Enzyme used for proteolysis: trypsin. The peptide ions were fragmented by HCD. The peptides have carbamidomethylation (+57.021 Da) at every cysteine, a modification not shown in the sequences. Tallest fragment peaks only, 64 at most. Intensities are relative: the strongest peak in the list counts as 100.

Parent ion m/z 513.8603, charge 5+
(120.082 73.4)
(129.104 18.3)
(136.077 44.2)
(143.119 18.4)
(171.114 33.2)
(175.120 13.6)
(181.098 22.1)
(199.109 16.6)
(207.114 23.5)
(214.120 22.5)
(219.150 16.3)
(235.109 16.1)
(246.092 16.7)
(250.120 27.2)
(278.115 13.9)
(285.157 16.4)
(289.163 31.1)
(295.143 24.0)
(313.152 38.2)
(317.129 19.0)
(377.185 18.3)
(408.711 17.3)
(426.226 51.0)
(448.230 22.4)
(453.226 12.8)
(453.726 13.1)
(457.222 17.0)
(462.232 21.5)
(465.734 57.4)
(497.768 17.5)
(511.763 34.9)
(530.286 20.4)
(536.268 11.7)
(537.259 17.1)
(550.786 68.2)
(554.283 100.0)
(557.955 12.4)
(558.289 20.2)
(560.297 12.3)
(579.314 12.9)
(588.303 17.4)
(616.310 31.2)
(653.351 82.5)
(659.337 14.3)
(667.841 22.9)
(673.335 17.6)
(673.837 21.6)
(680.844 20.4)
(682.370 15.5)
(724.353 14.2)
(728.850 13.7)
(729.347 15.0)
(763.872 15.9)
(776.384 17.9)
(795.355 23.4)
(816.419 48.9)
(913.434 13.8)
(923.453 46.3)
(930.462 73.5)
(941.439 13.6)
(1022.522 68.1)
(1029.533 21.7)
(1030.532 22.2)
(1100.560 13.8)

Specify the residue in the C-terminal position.
That is arginine (R).

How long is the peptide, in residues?
Its length is 22 residues.

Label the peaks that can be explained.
[(175.120, "y1"), (289.163, "y2"), (426.226, "y3"), (554.283, "y4"), (653.351, "y5"), (816.419, "y6"), (408.711, "y6^2"), (930.462, "y7"), (465.734, "y7^2"), (1029.533, "y8"), (1100.560, "y9"), (550.786, "y9^2"), (616.310, "y10^2"), (673.335, "y11^2"), (129.104, "b2^2"), (588.303, "b5"), (776.384, "b7"), (923.453, "b8"), (462.232, "b8^2"), (1022.522, "b9"), (511.763, "b9^2"), (560.297, "b10^2"), (667.841, "b12^2"), (537.259, "y4-NH3"), (913.434, "y7-NH3"), (457.222, "y7-NH3^2"), (763.872, "y13-NH3^2"), (453.226, "b8-H2O^2"), (724.353, "b13-H2O^2"), (143.119, "internal AV-CO"), (171.114, "internal AV"), (181.098, "internal PT-H2O"), (199.109, "internal PT"), (207.114, "internal SF-CO"), (214.120, "internal VN"), (235.109, "internal SF"), (246.092, "internal NM"), (250.120, "internal NY-CO"), (278.115, "internal NY"), (285.157, "internal AVN"), (295.143, "internal PTN-H2O"), (313.152, "internal PTN"), (317.129, "internal NMA"), (377.185, "internal VNY"), (120.082, "imm. F"), (136.077, "imm. Y"), (453.726, "b8-H2O^2+i"), (673.837, "y11^2+i"), (1030.532, "y8+i")]

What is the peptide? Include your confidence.
KKDSETSFVPTNMAVNYVQHNR [firm, 99%]